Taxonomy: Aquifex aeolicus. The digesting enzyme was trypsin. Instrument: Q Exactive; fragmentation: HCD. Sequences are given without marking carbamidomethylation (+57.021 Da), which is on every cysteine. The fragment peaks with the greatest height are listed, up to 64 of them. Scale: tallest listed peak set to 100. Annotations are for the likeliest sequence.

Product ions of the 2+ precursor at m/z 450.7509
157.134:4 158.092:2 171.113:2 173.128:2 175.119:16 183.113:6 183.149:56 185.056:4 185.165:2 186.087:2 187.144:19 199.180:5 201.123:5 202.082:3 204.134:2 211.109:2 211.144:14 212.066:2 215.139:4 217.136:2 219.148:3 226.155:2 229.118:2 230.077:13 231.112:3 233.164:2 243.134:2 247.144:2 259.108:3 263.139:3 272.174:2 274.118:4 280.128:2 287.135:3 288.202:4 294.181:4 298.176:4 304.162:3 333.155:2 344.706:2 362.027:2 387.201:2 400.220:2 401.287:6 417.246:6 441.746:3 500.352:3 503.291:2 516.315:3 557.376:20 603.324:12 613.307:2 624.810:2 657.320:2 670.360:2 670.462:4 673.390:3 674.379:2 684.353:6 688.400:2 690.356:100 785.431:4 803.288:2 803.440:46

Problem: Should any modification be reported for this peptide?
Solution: None to report.

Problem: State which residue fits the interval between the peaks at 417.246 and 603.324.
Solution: The two peaks differ by 186.078; this matches tryptophan (W), residue mass 186.079.

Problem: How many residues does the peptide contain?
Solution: A total of 7 residues.

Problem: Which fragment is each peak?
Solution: 690.36 -> y5+, 183.15 -> a2+, 803.44 -> y6+, 175.12 -> y1+, 211.14 -> b2+, 603.32 -> y4+, 417.25 -> y3+, 183.11 -> int. LS-H2O, 201.12 -> int. LS, 274.12 -> int. SW, 298.18 -> b3+, 215.14 -> int. LE-CO, 785.43 -> y6-H2O+, 304.16 -> y2+, 287.14 -> y2-NH3+, 441.75 -> p-H2O++, 400.22 -> y3-NH3+, 173.13 -> int. LS-CO, 243.13 -> int. LE, 387.20 -> int. LSW, 158.09 -> y1-NH3+

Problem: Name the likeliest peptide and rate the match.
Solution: PLSWLER 99%

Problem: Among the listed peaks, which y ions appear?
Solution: y1, y2, y3, y4, y5 and y6.

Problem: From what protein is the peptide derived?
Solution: NADH-quinone oxidoreductase subunit I 2 (nuoI2, O67386), residues 9 to 15.